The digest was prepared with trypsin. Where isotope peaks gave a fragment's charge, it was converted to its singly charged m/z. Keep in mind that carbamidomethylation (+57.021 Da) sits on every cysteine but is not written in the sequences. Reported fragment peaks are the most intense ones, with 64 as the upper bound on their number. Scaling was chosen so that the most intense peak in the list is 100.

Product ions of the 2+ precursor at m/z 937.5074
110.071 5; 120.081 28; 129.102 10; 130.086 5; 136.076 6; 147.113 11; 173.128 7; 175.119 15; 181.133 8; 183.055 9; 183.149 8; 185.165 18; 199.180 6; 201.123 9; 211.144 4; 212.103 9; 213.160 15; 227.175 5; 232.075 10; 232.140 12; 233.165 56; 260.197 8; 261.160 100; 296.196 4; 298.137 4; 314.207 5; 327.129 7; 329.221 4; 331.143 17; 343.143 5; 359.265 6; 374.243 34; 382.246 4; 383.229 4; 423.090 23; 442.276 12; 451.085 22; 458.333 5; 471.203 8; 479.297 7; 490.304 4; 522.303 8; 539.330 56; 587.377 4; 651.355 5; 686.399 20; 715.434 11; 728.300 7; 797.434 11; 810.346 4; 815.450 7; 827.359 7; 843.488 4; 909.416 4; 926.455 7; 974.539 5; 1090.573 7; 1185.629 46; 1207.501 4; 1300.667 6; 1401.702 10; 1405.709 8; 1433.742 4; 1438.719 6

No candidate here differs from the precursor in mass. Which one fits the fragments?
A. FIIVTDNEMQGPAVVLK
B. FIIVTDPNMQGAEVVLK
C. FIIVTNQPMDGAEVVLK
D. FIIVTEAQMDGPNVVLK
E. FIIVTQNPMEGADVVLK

B: FIIVTDPNMQGAEVVLK.

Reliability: near certain
Assigned peaks: F immonium = 120.081, y1-H2O = 129.102, y1-NH3 = 130.086, y1 = 147.113, int(VT-CO) = 173.128, int(IV-CO) = 185.165, int(II-CO) = 199.180, int(VT) = 201.123, int(PN) = 212.103, int(IV) = 213.160, int(II) = 227.175, a2 = 233.165, y2 = 260.197, b2 = 261.160, int(IVT-H2O) = 296.196, int(IVT) = 314.207, int(DPN) = 327.129, int(PNM) = 343.143, y3 = 359.265, b3 = 374.243, y4 = 458.333, int(PNMQ) = 471.203, y5 = 587.377, y7 = 715.434, y8 = 843.488, y9 = 974.539, y11 = 1185.629, y12 = 1300.667, y13 = 1401.702